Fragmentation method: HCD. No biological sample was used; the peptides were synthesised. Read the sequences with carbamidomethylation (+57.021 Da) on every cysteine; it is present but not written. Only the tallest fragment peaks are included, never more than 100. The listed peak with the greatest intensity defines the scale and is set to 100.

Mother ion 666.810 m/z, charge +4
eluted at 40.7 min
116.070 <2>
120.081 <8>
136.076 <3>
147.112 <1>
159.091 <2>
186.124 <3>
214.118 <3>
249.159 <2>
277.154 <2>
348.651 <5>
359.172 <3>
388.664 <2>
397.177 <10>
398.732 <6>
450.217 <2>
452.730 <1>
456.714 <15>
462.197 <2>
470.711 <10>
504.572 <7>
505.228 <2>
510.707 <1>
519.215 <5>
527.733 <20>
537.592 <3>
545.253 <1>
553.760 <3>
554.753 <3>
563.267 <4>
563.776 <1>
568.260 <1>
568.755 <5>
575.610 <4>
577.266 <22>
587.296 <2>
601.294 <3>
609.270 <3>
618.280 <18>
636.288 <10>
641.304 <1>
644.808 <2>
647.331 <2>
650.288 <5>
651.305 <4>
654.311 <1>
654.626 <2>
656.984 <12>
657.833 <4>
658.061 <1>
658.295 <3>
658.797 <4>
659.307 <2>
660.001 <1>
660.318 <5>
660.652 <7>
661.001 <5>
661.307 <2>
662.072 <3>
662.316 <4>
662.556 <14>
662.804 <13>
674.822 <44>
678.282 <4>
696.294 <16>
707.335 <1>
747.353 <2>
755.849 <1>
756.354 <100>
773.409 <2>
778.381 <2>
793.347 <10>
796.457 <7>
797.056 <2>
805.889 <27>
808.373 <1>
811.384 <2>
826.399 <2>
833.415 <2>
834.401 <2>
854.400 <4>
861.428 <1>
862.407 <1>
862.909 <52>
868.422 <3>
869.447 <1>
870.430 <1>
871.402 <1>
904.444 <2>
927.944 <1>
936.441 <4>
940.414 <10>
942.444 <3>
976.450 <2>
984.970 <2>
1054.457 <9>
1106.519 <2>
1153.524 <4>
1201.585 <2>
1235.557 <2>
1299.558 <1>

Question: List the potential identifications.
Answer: LEHSNDPFNVYIESDAWQEKDK
Probability correct: 99%

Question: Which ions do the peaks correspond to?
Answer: 120.081 imm F, 136.076 imm Y, 147.112 y1, 159.091 imm W, 186.124 int NV-CO, 214.118 int NV, 249.159 int YI-CO, 277.154 int YI, 348.651 b6^2+, 359.172 int PFN, 388.664 b7-NH3^2+, 397.177 b7^2+, 450.217 y11^3+, 452.730 y7^2+, 462.197 b8-NH3^2+, 470.711 b8^2+, 504.572 y12^3+, 519.215 b9-NH3^2+, 527.733 b9^2+, 537.592 y13^3+, 553.760 y9^2+, 568.260 b10-H2O^2+, 568.755 b10-NH3^2+, 575.610 y14^3+, 577.266 b10^2+, 609.270 y10-H2O^2+, 618.280 y10^2+, 647.331 y5, 650.288 b11-NH3^2+, 656.984 y16^3+, 658.797 b11^2+, 662.556 p-NH3^4+, 662.804 p-NH3^4+ isotope, 674.822 y11^2+, 678.282 b6-H2O, 696.294 b6, 747.353 y12-H2O^2+, 756.354 y12^2+, 793.347 b7, 805.889 y13^2+, 833.415 y6, 854.400 y14-NH3^2+, 862.909 y14^2+, 904.444 y7, 936.441 y15^2+, 940.414 b8, 976.450 y16-NH3^2+, 984.970 y16^2+, 1054.457 b9, 1106.519 y9, 1153.524 b10, 1235.557 y10, 1299.558 b11-NH3

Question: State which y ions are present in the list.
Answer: y1, y5, y6, y7, y9, y10, y11, y12, y13, y14, y15 and y16.

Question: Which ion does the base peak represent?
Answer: The annotation at m/z 756.354 is y12^2+, which stands for the last 12 residues (YIESDAWQEKDK), charge 2+.

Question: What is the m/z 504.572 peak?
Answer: Ion: y12^3+. m/z: 504.572. Corresponds to the last 12 residues (YIESDAWQEKDK), charge 3+.

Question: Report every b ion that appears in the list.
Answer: b6, b7, b8, b9, b10 and b11.